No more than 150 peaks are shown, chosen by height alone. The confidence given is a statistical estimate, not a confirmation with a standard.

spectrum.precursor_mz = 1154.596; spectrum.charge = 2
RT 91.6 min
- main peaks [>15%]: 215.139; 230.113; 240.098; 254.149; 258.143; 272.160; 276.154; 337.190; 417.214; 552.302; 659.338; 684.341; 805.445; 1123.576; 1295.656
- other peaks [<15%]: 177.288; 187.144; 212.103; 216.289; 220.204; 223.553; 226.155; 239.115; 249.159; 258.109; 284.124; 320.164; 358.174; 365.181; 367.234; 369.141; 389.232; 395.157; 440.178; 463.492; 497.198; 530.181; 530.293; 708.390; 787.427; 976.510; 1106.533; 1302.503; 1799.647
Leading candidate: GITITQQEAATAFGNPGVYIEK
Probability correct: 0.90
Modifications: none
Calculated monoisotopic mass: 2307.1747 Da
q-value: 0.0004
Precursor neutral mass: 2307.177 Da
Ions assigned:
187.144 → int(IT-28)
212.103 → int(NP)
215.139 → int(IT)
230.113 → int(TQ)
240.098 → int(QE-18)
254.149 → b3-18
258.109 → int(QE)
258.143 → y2-18
272.160 → b3
276.154 → y2
358.174 → int(TQQ)
367.234 → b4-18
417.214 → int(PGVY)
530.293 → int(PGVYI)
552.302 → y4
659.338 → int(PGVYIE)
708.390 → y6
787.427 → y7-18
805.445 → y7
976.510 → y9
1123.576 → y10
1295.656 → y12

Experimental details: Organism(s): Priestia megaterium NBRC 15308 = ATCC 14581. Proteomic analysis of Priestia megaterium cells on a Q Exactive mass spectrometer. Sample conditions: strain: NBRC 15308 (ATCC 14581). enzyme=trypsin. Spectra were acquired on Q Exactive.